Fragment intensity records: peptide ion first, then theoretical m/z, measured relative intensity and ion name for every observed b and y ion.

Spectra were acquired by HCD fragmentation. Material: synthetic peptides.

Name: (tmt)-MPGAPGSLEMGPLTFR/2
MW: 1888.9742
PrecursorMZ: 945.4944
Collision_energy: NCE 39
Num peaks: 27
175.119 17 y1
322.187 6 y2
361.211 100 b1
423.235 5 y3
458.263 4 b2
515.285 16 b3
586.322 29 b4
633.372 7 y5
652.837 7 y12(2+)
690.393 13 y6
740.396 1 b6
765.393 2 y15(2+)
821.434 27 y7
827.428 4 b7
940.512 2 b8
950.476 9 y8
1063.560 5 y9
1069.555 6 b9
1150.593 4 y10
1200.595 3 b10
1207.614 8 y11
1257.617 5 b11
1304.667 33 y12
1375.704 4 y13
1432.725 8 y14
1529.778 48 y15
1715.870 1 b15

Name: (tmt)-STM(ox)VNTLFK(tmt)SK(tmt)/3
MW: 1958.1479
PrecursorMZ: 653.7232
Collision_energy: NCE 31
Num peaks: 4
463.308 50 y2
484.321 50 y4(2+)
648.408 100 y7(2+)
967.634 50 y4

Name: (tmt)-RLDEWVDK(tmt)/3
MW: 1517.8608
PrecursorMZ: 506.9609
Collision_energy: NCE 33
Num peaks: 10
307.695 100 b3(2+)
372.216 31 b4(2+)
376.276 25 y1
465.256 12 b5(2+)
491.303 50 y2
514.790 12 b6(2+)
572.303 25 b7(2+)
590.371 19 y3
776.450 12 y4
905.493 19 y5

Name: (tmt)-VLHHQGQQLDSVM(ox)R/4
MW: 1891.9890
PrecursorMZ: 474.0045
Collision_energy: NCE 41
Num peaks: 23
175.119 27 y1
211.115 1 y3(2+)
254.631 1 y4(2+)
282.171 3 b5(3+)
290.194 4 b3(2+)
301.178 12 b6(3+)
322.154 16 y2
329.239 32 b1
343.865 9 b7(3+)
358.724 37 b4(2+)
421.223 7 y3
422.753 54 b5(2+)
442.323 53 b2
451.264 54 b6(2+)
508.255 21 y4
515.293 46 b7(2+)
579.382 100 b3
623.282 26 y5
716.440 24 b4
736.366 2 y6
844.499 2 b5
901.521 2 b6
1029.579 1 b7

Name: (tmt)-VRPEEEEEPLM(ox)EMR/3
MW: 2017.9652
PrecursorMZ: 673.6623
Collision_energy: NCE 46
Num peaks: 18
175.119 67 y1
243.174 7 b2(2+)
329.239 23 b1
356.221 18 b4(2+)
420.742 18 b5(2+)
485.264 36 b6(2+)
485.340 10 b2
549.785 70 b7(2+)
582.237 3 y4
614.306 100 b8(2+)
662.833 87 b9(2+)
711.435 7 b4
719.375 10 b10(2+)
840.478 9 b5
857.414 11 b12(2+)
969.520 17 b6
1098.563 23 b7
1227.605 29 b8

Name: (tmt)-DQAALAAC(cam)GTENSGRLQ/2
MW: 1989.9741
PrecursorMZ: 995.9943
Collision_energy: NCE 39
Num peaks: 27
147.076 12 y1
260.160 12 y2
345.197 100 b1
416.262 3 y3
473.256 63 b2
544.293 63 b3
560.315 8 y5
615.330 73 b4
674.358 15 y6
728.414 35 b5
799.451 23 b6
803.401 3 y7
866.418 5 b15(2+)
870.488 11 b7
904.448 2 y8
961.470 5 y9
1030.519 3 b8
1087.540 2 b9
1121.500 6 y10
1188.588 2 b10
1192.537 8 y11
1263.575 11 y12
1317.631 1 b11
1376.659 6 y13
1447.696 5 y14
1518.733 5 y15
1646.792 6 y16

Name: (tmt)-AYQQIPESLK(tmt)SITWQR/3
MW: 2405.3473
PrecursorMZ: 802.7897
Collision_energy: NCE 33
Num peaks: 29
175.119 65 y1
301.207 68 b1
303.178 11 y2
464.271 45 b2
489.257 12 y3
574.343 6 y7(2+)
590.305 21 y4
592.329 53 b3
630.885 8 y8(2+)
674.401 45 y9(2+)
703.389 8 y5
720.388 100 b4
738.922 3 y10(2+)
787.449 97 y11(2+)
790.421 30 y6
808.974 23 b10(2+)
833.472 76 b5
843.991 18 y12(2+)
852.490 8 b11(2+)
908.020 6 y13(2+)
909.032 23 b12(2+)
959.556 11 b13(2+)
972.049 11 y14(2+)
1052.596 5 b14(2+)
1053.581 14 y15(2+)
1059.567 12 b7
1116.625 15 b15(2+)
1347.795 3 y9
1573.890 12 y11

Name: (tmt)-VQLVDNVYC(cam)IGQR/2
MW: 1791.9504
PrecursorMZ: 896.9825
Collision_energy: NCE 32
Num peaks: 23
175.119 28 y1
303.178 3 y2
329.239 71 b1
360.199 13 y3
457.297 62 b2
473.283 7 y4
570.381 46 b3
633.314 10 y5
669.450 29 b4
784.477 69 b5
796.377 18 y6
895.445 9 y7
898.520 31 b6
997.588 32 b7
1009.488 100 y8
1124.515 40 y9
1160.651 19 b8
1223.584 41 y10
1320.682 13 b9
1336.668 32 y11
1433.766 9 b10
1464.726 49 y12
1490.787 4 b11

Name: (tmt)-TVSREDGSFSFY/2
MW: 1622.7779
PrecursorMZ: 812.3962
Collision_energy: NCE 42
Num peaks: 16
182.081 41 y1
329.150 20 y2
331.218 53 b1
430.286 60 b2
459.248 100 b6(2+)
487.759 11 b7(2+)
517.318 33 b3
531.275 15 b8(2+)
604.809 12 b9(2+)
648.325 20 b10(2+)
673.419 5 b4
802.462 11 b5
917.489 24 b6
974.510 6 b7
1061.542 12 b8
1293.575 5 y11

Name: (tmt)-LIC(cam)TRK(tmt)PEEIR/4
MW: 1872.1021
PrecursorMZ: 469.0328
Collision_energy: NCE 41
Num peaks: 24
175.119 72 y1
288.203 100 y2
322.174 7 y5(2+)
343.254 58 b1
410.930 6 b6(3+)
417.246 15 y3
419.921 2 y8(3+)
437.263 10 b5(2+)
456.338 42 b2
473.264 2 y9(3+)
486.295 23 b8(3+)
500.803 16 y6(2+)
510.959 6 y10(3+)
529.309 28 b9(3+)
546.288 10 y4
567.004 9 b10(3+)
616.369 12 b3
629.377 1 y8(2+)
643.341 50 y5
709.393 3 y9(2+)
717.417 6 b4
728.939 1 b8(2+)
765.935 5 y10(2+)
873.518 6 b5

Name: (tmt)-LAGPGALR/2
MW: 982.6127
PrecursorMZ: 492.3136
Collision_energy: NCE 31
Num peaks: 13
175.119 87 y1
288.203 4 y2
343.254 40 b1
359.240 2 y3
414.291 27 b2
416.262 1 y4
471.313 34 b3
513.314 11 y5
570.336 25 y6
625.387 38 b5
641.373 62 y7
696.424 100 b6
809.508 43 b7

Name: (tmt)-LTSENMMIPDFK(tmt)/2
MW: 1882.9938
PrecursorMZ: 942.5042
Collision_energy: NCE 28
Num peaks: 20
343.254 24 b1
376.276 16 y1
444.302 13 b2
523.344 95 y2
531.334 6 b3
638.371 2 y3
660.377 14 b4
735.424 100 y4
774.419 10 b5
848.508 12 y5
905.460 15 b6
979.548 8 y6
1036.500 23 b7
1110.589 3 y7
1149.584 38 b8
1224.632 4 y8
1353.674 1 y9
1361.664 14 b10
1440.706 2 y10
1541.754 2 y11

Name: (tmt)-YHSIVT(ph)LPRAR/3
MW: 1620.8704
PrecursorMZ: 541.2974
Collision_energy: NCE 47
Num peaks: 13
175.119 93 y1
246.156 28 y2
250.159 14 y4(2+)
265.650 90 b2(2+)
306.701 16 y5(2+)
309.166 67 b3(2+)
365.708 6 b4(2+)
393.234 100 b1
499.310 36 y4
530.292 80 b2
612.394 9 y5
617.324 69 b3
730.409 11 b4

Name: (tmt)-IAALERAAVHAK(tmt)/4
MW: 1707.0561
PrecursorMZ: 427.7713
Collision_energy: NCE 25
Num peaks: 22
224.160 2 y2(2+)
292.690 18 y3(2+)
327.877 3 y7(3+)
343.254 2 b1
376.276 25 y1
413.261 2 y6(2+)
414.291 1 b2
421.257 32 b10(3+)
442.282 2 b6(2+)
444.936 5 b11(3+)
447.313 58 y2
455.944 1 y11(3+)
477.800 3 b7(2+)
485.328 6 b3
513.319 15 b8(2+)
562.853 100 b9(2+)
584.372 3 y3
598.413 2 b4
612.375 1 y9(2+)
631.383 6 b10(2+)
683.412 2 y11(2+)
727.455 2 b5